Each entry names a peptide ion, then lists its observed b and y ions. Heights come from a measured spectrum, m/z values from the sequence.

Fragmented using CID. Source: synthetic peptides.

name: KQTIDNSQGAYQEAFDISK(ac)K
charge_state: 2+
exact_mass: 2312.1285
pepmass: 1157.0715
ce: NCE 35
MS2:
{1996.925, 10} [b18],
{1955.935, 9} [y17],
{1909.893, 37} [b17],
{1842.850, 24} [y16],
{1796.809, 60} [b16],
{1727.823, 100} [y15],
{1681.782, 26} [b15],
{1613.781, 36} [y14],
{1534.713, 21} [b14],
{1526.749, 11} [y13],
{1463.676, 32} [b13],
{1398.690, 78} [y12],
{1341.668, 22} [y11],
{1334.634, 24} [b12],
{1270.631, 60} [y10],
{1206.575, 25} [b11],
{1107.568, 36} [y9],
{1093.024, 14} [y19++],
{1084.019, 26} [b19++],
{1043.512, 37} [b10],
{1028.995, 7} [y18++],
{998.966, 2} [b18++],
{979.509, 41} [y8],
{978.471, 3} [y17++],
{972.474, 7} [b9],
{955.450, 10} [b17++],
{921.929, 21} [y16++],
{915.453, 25} [b8],
{898.908, 18} [b16++],
{864.415, 5} [y15++],
{850.467, 62} [y7],
{841.394, 2} [b15++],
{807.394, 1} [y14++],
{787.394, 8} [b7],
{779.430, 40} [y6],
{767.860, 5} [b14++],
{763.878, 4} [y13++],
{732.342, 1} [b13++],
{700.362, 12} [b6],
{699.849, 1} [y12++],
{671.338, 1} [y11++],
{667.820, 3} [b12++],
{632.361, 44} [y5],
{603.791, 2} [b11++],
{586.320, 53} [b5],
{522.259, 2} [b10++],
{517.334, 60} [y4],
{471.293, 6} [b4],
{404.250, 43} [y3],
{358.208, 3} [b3]

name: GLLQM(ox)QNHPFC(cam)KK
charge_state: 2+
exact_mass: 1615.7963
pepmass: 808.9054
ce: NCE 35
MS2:
{1342.603, 11} [b11],
{1205.555, 11} [y9],
{1182.572, 16} [b10],
{1058.520, 11} [y8],
{938.451, 58} [b8],
{930.461, 11} [y7],
{801.392, 5} [b7],
{780.395, 11} [y12++],
{735.853, 16} [b12++],
{723.853, 21} [y11++],
{679.360, 100} [y5],
{671.805, 5} [b11++],
{667.311, 5} [y10++],
{603.281, 5} [y9++],
{582.307, 11} [y4],
{435.238, 16} [y3]

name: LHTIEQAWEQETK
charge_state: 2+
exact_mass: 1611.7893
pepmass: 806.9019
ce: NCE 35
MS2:
{1466.691, 6} [b12],
{1365.643, 15} [b11],
{1362.654, 100} [y11],
{1261.606, 45} [y10],
{1236.601, 10} [b10],
{1148.522, 47} [y9],
{1108.542, 19} [b9],
{1019.479, 29} [y8],
{979.500, 19} [b8],
{891.421, 30} [y7],
{820.384, 26} [y6],
{793.420, 18} [b7],
{750.360, 44} [y12++],
{733.849, 3} [b12++],
{722.383, 14} [b6],
{683.325, 1} [b11++],
{634.304, 20} [y5],
{594.325, 14} [b5],
{505.262, 13} [y4],
{465.282, 5} [b4],
{377.203, 4} [y3],
{361.695, 3} [b6++],
{352.198, 16} [b3],
{251.150, 32} [b2],
{248.160, 5} [y2]

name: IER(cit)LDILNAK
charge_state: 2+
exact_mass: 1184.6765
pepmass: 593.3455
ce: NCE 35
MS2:
{1072.600, 3} [y9],
{1039.578, 9} [b9],
{968.541, 13} [b8],
{943.557, 59} [y8],
{854.498, 13} [b7],
{786.472, 100} [y7],
{741.414, 11} [b6],
{673.388, 78} [y6],
{628.330, 10} [b5],
{558.361, 25} [y5],
{536.803, 16} [y9++],
{520.293, 4} [b9++],
{513.303, 20} [b4],
{484.774, 5} [b8++],
{472.282, 61} [y8++],
{445.277, 34} [y4],
{427.753, 3} [b7++],
{400.219, 33} [b3],
{393.740, 2} [y7++],
{371.211, 1} [b6++],
{337.198, 2} [y6++],
{332.193, 34} [y3],
{314.669, 1} [b5++],
{243.134, 48} [b2],
{218.150, 10} [y2]

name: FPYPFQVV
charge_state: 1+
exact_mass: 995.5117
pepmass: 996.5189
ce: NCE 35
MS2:
{879.440, 100} [b7],
{849.451, 15} [y7],
{780.372, 40} [b6],
{752.398, 56} [y6],
{652.313, 13} [b5],
{589.334, 94} [y5],
{505.245, 7} [b4],
{492.282, 3} [y4],
{408.192, 6} [b3],
{345.213, 4} [y3]

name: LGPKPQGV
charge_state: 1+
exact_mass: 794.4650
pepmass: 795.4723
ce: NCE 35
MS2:
{682.388, 19} [y7],
{678.393, 29} [b7],
{625.367, 100} [y6],
{621.372, 48} [b6],
{528.314, 7} [y5],
{493.313, 4} [b5],
{400.219, 82} [y4],
{396.261, 37} [b4],
{268.166, 5} [b3]

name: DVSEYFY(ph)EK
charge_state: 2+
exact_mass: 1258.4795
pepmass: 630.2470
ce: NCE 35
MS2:
{1113.381, 3} [b8],
{1045.391, 100} [y7],
{984.339, 3} [b7],
{958.359, 14} [y6],
{829.317, 53} [y5],
{741.309, 11} [b6],
{666.253, 31} [y4],
{594.241, 13} [b5],
{572.734, 3} [y8++],
{523.199, 38} [y7++],
{519.185, 20} [y3],
{431.177, 8} [b4],
{302.135, 4} [b3],
{276.155, 2} [y2],
{215.103, 15} [b2]

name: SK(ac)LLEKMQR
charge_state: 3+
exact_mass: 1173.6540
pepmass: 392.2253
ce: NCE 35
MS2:
{691.356, 2} [y5],
{613.356, 2} [b5],
{562.313, 2} [y4],
{544.318, 9} [y8++],
{484.313, 2} [b4],
{459.265, 100} [y7++],
{434.218, 7} [y3],
{402.723, 14} [y6++],
{371.229, 8} [b3],
{346.181, 4} [y5++],
{303.178, 3} [y2],
{281.660, 5} [y4++],
{258.145, 15} [b2],
{242.660, 1} [b4++],
{217.613, 2} [y3++],
{175.119, 2} [y1]

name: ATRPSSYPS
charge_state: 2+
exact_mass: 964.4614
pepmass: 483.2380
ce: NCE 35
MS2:
{793.384, 4} [y7],
{763.373, 100} [b7],
{637.283, 26} [y6],
{600.310, 23} [b6],
{513.278, 2} [b5],
{453.198, 2} [y4],
{447.719, 1} [y8++],
{430.717, 52} [b8++],
{382.190, 3} [b7++],
{366.166, 21} [y3],
{329.193, 27} [b3],
{203.103, 56} [y2]

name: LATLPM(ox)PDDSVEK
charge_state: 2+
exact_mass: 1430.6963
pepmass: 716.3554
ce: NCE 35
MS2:
{1285.598, 2} [b12],
{1247.582, 3} [y11],
{1156.555, 1} [b11],
{1146.535, 3} [y10],
{1033.451, 100} [y9],
{970.455, 2} [b9],
{936.398, 2} [y8],
{789.362, 14} [y7],
{659.813, 3} [y12++],
{643.348, 5} [b6],
{624.295, 11} [y11++],
{577.283, 2} [y5],
{573.771, 11} [y10++],
{517.229, 35} [y9++],
{462.256, 3} [y4],
{399.260, 6} [b4],
{286.176, 7} [b3]

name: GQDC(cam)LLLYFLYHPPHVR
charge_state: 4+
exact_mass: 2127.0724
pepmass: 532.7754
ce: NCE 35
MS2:
{1110.529, 3} [b9],
{963.460, 8} [b8],
{834.475, 4} [y13++],
{800.397, 28} [b7],
{777.933, 7} [y12++],
{762.371, 1} [b12++],
{742.411, 12} [y6],
{721.391, 37} [y11++],
{691.024, 2} [y16+++],
{687.313, 27} [b6],
{664.849, 96} [y10++],
{651.994, 1} [b16+++],
{648.338, 44} [y15+++],
{609.996, 4} [y14+++],
{605.352, 7} [y5],
{583.317, 100} [y9++],
{574.229, 10} [b5],
{556.652, 6} [y13+++],
{518.958, 13} [y12+++],
{509.783, 31} [y8++],
{481.263, 20} [y11+++],
{461.145, 3} [b4],
{453.241, 26} [y7++],
{443.568, 49} [y10+++],
{411.246, 2} [y3],
{389.214, 22} [y9+++],
{371.709, 3} [y6++],
{340.191, 2} [y8+++],
{303.180, 2} [y5++],
{301.114, 3} [b3],
{274.187, 2} [y2],
{254.653, 2} [y4++],
{186.087, 4} [b2],
{175.119, 1} [y1]

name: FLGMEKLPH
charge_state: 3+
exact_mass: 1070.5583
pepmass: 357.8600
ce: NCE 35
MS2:
{623.351, 1} [y5],
{462.752, 21} [y8++],
{406.210, 100} [y7++],
{312.179, 1} [y5++],
{261.160, 7} [b2]

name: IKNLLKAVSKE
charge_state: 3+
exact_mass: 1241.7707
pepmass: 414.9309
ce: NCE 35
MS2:
{967.630, 1} [b9],
{880.598, 1} [b8],
{774.472, 4} [y7],
{710.492, 3} [b6],
{661.388, 7} [y6],
{582.397, 13} [b5],
{565.351, 48} [y10++],
{548.366, 24} [b10++],
{533.293, 28} [y5],
{501.303, 100} [y9++],
{484.319, 2} [b9++],
{469.313, 5} [b4],
{462.256, 11} [y4],
{444.282, 5} [y8++],
{440.803, 4} [b8++],
{391.268, 7} [b7++],
{387.740, 6} [y7++],
{363.187, 17} [y3],
{356.229, 9} [b3],
{331.198, 6} [y6++],
{276.155, 2} [y2],
{267.150, 2} [y5++],
{242.186, 6} [b2],
{148.060, 6} [y1]